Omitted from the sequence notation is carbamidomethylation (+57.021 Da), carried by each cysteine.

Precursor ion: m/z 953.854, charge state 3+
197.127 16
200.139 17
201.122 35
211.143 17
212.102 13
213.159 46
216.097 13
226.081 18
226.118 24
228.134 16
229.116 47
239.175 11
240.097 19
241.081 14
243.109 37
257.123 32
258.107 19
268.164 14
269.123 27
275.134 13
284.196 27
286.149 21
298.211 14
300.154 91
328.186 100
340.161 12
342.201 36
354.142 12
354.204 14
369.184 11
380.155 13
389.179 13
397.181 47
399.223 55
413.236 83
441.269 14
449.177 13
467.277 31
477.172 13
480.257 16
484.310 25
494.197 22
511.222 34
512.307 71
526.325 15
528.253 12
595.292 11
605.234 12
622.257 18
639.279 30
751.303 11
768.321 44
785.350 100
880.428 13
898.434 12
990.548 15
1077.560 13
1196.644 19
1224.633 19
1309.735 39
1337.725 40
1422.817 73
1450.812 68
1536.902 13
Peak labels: y2 at 275.134 | y3 at 389.179 | y7 at 785.350 | y8 at 898.434 | b2 at 213.159 | b3 at 328.186 | b4 at 441.269 | b5 at 512.307 | y2-H2O at 257.123 | y2-NH3 at 258.107 | y7-NH3 at 768.321 | a5 at 484.310 | int(LPG) at 268.164 | int(PGN) at 269.123 | int(LAI) at 298.211 | int(DLA) at 300.154 | int(LDL) at 342.201 | int(PGNQ) at 397.181 | int(LDLA) at 413.236 | int(PGNQN) at 511.222 | int(PGNQNQ) at 639.279
Proposed peptides:
  VLDLAIPVNRPGQIQSFLLPGNQNQQ	high
Mods: none
Formula: C127H207N37O38
Backbone bonds with an ion: 8 of 25
Residues whose order the peaks leave open: V1-L2, I6-L18, P20-Q23

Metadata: The proteins underwent trypsin digestion. MS/MS fragmentation: HCD.